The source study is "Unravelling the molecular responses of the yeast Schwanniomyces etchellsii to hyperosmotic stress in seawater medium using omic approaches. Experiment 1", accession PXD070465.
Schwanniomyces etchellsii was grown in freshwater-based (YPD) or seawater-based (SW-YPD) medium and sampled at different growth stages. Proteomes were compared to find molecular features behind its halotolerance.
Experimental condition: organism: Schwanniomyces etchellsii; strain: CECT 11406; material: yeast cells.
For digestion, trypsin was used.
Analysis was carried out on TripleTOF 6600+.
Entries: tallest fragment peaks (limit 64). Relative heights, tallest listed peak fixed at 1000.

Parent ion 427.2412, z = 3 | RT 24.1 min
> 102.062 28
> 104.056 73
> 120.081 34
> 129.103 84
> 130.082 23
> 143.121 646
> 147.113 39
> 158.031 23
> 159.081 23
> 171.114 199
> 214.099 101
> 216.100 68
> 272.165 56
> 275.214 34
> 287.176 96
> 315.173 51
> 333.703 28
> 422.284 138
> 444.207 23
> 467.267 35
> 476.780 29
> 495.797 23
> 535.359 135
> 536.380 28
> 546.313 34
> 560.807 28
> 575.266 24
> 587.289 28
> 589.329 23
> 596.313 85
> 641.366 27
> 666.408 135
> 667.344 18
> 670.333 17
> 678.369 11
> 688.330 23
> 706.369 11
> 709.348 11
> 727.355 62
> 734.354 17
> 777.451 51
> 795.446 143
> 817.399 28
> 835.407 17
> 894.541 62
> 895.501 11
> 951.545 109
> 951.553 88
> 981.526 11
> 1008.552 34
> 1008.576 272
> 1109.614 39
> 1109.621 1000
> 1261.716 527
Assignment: GLTGGVEMLFKK
Assignment confidence: 0.99
Mods: none
Formula: C58H98N14O16S
Intensity explained: 46%
Bond coverage: 9 of 11
Measured neutral mass: 1278.702 Da
Fragment assignments: a(2) = 143.121, b(2) = 171.114, y(6) = 795.446, y(3) = 422.284, y(5) = 666.408, y(4) = 535.359, y(8) = 951.545, b(7)-H2O = 596.313, y(1)-H2O = 129.103, Imm-M = 104.056, internal TGG = 216.100, b(8)-H2O = 727.355, b(3) = 272.165, y(6)-H2O = 777.451, y(1) = 147.113, y(10) = 1109.614, b(6)-H2O = 467.267, Imm-F = 120.081, y(2) = 275.214, y(10)-H2O²⁺ = 546.313, y(9) = 1008.552, y(5)²⁺ = 333.703